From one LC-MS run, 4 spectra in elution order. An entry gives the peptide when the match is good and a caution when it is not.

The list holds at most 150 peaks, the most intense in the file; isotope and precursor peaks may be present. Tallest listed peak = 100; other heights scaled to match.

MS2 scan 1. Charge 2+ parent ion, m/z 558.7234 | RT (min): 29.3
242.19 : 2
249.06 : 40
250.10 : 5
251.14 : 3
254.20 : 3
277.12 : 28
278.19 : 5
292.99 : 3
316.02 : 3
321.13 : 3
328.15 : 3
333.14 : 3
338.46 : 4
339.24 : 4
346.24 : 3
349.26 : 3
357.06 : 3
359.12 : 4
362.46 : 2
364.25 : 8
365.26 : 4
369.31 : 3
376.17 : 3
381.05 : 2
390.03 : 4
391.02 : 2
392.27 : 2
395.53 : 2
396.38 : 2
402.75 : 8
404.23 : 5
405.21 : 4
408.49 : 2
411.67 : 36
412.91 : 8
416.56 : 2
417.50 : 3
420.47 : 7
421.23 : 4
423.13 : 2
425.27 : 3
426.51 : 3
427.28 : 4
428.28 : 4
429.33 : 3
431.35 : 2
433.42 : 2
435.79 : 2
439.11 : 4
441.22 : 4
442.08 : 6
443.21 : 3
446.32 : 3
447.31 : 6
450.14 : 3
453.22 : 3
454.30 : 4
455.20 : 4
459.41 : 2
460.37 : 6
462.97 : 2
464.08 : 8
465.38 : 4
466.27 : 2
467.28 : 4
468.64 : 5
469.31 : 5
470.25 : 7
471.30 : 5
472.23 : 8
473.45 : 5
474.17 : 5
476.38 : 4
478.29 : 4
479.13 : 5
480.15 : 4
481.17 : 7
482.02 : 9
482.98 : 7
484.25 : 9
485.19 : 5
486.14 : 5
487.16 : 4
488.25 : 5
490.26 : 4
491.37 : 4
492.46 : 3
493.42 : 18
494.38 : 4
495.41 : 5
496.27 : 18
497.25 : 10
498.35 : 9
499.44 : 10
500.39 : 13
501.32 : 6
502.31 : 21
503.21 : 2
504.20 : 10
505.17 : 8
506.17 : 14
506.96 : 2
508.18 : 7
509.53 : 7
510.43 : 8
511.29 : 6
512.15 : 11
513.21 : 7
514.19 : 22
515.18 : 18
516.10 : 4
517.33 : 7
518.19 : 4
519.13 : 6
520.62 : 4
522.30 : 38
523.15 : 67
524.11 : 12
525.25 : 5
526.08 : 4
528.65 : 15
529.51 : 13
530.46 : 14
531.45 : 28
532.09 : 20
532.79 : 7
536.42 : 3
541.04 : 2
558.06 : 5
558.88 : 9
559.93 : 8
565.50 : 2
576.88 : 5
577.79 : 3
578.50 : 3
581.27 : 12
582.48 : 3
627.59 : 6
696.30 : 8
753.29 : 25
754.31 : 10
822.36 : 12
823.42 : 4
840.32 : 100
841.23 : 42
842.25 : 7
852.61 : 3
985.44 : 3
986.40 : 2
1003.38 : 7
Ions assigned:
| m/z | ion |
|---|---|
| 581.27 | y3 |
| 696.30 | y4 |
| 753.29 | y5 |
| 840.32 | y6 |
| 1003.38 | y7 |
| 502.31 | y7^2 |
| 277.12 | b2 |
| 364.25 | b3 |
| 822.36 | y6-H2O |
| 411.67 | y6-H2O^2 |
| 346.24 | b3-H2O |
| 249.06 | a2 |
| 754.31 | y5 iso1 |
| 823.42 | y6-H2O iso1 |
| 841.23 | y6 iso1 |
Top candidate: IYSGDY[+79.9663]YR
Probability: 0.45
Alternative assignments: LYSGDY[+79.9663]YR (0.45); IYSGDYY[+79.9663]R (0.10)

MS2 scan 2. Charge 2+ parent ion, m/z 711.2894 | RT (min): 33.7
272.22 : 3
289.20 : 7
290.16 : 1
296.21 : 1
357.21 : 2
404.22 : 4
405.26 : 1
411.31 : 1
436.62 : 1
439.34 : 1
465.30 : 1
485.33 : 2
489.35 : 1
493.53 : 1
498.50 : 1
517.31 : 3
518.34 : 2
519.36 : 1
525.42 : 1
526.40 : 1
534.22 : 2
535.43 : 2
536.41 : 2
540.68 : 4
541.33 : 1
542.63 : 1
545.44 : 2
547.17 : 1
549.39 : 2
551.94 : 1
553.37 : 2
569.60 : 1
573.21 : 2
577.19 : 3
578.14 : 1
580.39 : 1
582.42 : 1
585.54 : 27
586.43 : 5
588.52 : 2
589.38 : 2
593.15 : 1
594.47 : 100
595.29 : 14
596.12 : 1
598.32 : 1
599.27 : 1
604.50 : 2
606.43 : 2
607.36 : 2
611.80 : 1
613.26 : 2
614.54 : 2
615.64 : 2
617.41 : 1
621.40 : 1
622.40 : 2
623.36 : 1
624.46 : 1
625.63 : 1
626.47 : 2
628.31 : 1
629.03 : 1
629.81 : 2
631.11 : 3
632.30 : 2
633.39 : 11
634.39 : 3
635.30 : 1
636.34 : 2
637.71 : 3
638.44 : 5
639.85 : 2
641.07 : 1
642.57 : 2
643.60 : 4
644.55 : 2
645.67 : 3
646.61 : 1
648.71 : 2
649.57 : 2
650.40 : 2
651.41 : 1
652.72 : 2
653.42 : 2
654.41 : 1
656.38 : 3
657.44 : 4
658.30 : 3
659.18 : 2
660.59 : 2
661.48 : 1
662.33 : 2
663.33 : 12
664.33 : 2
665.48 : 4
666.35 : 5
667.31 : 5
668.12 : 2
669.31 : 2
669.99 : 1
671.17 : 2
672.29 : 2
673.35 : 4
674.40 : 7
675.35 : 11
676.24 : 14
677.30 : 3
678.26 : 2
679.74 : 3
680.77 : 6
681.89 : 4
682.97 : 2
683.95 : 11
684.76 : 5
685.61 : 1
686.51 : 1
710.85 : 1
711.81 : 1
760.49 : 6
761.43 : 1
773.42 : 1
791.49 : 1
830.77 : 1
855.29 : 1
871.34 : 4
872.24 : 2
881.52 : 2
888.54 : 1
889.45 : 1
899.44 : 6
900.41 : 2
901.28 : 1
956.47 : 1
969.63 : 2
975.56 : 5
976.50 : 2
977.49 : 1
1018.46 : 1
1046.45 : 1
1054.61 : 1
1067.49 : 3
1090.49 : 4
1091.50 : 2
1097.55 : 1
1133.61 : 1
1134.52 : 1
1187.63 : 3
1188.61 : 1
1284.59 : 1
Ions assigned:
| m/z | ion |
|---|---|
| 289.20 | y2 |
| 404.22 | y3 |
| 517.31 | y4 |
| 760.49 | y5 |
| 975.56 | y7 |
| 1090.49 | y8 |
| 1187.63 | y9 |
| 594.47 | y9^2 |
| 272.22 | y2-NH3 |
| 585.54 | y9-H2O^2 |
| 405.26 | y3 iso1 |
| 761.43 | y5 iso1 |
| 976.50 | y7 iso1 |
| 1091.50 | y8 iso1 |
| 1188.61 | y9 iso1 |
Top candidate: FSPDSQY[+79.9663]IDNR
Probability: 0.99
Chemical formula: C58H85N16O24P; Intensity explained: 34%; From protein: Partitioning defective 3 homolog (PARD3, Q8TEW0)

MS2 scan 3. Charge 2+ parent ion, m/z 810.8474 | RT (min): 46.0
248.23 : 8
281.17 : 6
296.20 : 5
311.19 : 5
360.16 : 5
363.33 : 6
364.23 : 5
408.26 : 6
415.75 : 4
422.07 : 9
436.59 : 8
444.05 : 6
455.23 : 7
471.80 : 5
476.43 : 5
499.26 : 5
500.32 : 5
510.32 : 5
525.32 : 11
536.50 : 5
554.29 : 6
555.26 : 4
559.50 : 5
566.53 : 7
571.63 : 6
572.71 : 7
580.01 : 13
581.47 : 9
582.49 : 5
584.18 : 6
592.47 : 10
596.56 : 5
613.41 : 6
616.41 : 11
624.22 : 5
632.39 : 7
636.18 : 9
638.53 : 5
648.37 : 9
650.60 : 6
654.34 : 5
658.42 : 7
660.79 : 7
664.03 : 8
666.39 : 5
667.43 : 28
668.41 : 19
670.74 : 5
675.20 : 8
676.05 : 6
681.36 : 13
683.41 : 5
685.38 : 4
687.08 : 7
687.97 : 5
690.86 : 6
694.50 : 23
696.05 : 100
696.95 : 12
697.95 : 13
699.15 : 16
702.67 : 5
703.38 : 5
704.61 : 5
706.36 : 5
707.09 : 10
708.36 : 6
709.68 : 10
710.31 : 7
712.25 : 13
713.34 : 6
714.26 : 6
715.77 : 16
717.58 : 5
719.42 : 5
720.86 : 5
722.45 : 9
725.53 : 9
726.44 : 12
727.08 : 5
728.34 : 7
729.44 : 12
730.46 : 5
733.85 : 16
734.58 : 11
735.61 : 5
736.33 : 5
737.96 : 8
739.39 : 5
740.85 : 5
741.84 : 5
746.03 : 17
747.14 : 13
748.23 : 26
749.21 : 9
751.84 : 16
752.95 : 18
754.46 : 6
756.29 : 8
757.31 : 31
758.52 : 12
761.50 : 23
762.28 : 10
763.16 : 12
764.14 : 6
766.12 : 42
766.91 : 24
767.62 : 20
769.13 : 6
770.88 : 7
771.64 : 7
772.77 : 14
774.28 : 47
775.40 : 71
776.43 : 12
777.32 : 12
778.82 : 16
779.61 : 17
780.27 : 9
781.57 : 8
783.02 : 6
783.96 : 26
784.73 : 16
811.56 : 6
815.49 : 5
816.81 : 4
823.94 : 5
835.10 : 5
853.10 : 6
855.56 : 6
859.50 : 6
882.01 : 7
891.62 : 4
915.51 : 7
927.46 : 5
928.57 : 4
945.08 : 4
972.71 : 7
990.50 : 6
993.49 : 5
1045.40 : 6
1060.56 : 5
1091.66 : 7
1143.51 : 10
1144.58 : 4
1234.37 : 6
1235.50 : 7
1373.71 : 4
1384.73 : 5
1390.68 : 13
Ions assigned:
| m/z | ion |
|---|---|
| 248.23 | y2 |
| 363.33 | y3 |
| 774.28 | y6 |
| 667.43 | y11^2 |
| 1390.68 | y12 |
| 696.05 | y12^2 |
| 756.29 | y6-H2O |
| 757.31 | y6-NH3 |
| 1235.50 | y11-H3PO4 |
Top candidate: TEGPYGEIS[+79.9663]MLDTK
Probability: 0.70
Alternative assignments: TEGPY[+79.9663]GEISMLDTK (0.20)
These differ only in where the modification sits.
From protein: Supervillin (SVIL, O95425)

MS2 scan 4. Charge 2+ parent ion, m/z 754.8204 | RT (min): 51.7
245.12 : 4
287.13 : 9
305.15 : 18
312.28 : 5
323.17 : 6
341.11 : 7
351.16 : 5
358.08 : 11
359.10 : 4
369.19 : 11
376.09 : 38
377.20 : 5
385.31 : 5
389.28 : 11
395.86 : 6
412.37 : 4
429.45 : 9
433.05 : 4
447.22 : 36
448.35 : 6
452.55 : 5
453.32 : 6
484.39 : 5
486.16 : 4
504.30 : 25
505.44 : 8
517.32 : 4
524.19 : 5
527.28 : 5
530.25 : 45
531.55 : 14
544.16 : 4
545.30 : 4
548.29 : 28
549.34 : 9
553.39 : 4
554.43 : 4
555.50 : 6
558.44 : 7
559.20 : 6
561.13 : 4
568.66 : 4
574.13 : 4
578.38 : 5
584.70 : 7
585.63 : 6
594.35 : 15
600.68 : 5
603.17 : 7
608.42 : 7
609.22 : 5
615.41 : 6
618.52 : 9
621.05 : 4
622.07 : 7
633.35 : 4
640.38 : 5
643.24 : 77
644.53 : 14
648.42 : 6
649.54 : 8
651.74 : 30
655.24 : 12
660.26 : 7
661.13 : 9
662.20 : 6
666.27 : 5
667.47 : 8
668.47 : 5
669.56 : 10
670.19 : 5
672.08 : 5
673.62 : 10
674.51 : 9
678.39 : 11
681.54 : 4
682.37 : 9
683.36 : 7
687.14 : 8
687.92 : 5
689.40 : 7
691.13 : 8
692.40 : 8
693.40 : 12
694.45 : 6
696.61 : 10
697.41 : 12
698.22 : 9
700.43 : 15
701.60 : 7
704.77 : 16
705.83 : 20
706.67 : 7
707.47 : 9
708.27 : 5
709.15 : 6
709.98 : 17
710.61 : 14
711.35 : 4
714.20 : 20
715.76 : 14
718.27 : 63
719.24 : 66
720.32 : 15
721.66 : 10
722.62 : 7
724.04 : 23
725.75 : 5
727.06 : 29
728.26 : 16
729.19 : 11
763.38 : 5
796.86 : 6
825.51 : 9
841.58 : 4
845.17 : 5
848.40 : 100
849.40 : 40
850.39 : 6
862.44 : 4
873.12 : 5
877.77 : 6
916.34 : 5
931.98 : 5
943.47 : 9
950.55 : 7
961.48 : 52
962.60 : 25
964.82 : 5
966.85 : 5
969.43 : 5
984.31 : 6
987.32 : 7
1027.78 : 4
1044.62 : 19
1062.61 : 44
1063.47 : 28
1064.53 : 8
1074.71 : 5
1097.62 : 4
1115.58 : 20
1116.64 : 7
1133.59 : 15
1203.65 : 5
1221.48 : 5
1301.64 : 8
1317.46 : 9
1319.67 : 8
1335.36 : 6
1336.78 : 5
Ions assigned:
| m/z | ion |
|---|---|
| 389.28 | y3 |
| 504.30 | y4 |
| 848.40 | y6 |
| 961.48 | y7 |
| 1062.61 | y8 |
| 1133.59 | y9 |
| 1319.67 | y11 |
| 305.15 | b2 |
| 376.09 | b3 |
| 447.22 | b4 |
| 548.29 | b5 |
| 1221.48 | b10 |
| 943.47 | y7-H2O |
| 1115.58 | y9-H2O |
| 1301.64 | y11-H2O |
| 287.13 | b2-H2O |
| 358.08 | b3-H2O |
| 530.25 | b5-H2O |
| 643.24 | b6-H2O |
| 987.32 | b8-H2O |
| 377.20 | b3 iso1 |
| 448.35 | b4 iso1 |
| 505.44 | y4 iso1 |
| 549.34 | b5 iso1 |
| 849.40 | y6 iso1 |
| 962.60 | y7 iso1 |
| 1063.47 | y8 iso1 |
Top candidate: [+42.0106]-M[+15.9949]DAATLTY[+79.9663]DTLR
Probability: 0.70
Alternative assignments: [+42.0106]-M[+15.9949]DAATLT[+79.9663]YDTLR (0.30)
These differ only in where the modification sits.
From protein: Cysteine protease ATG4B (ATG4B, Q9Y4P1)

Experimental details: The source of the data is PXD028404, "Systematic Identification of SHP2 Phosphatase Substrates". This sample is of Homo sapiens origin. EGF-stimulated HEK293 cells; tryptic digestion; phosphopeptides enriched by PolyMAC after immunoprecipitation, or by PT66 pY antibody plus PolyMAC for global analysis; LC-MS/MS on LTQ Orbitrap Velos; Proteome Discoverer 2.2. The sample: strain: HEK293 SHP2 knockout; material: cells; genotype: wild-type SHP2; treatment: EGF; extract: global, PT66 phosphotyrosine antibody and PolyMAC enrichment. Enzyme: trypsin. The spectra come from LTQ Orbitrap Velos, and fragmentation was by CID. The fragment scans are low resolution (about ±0.5 m/z).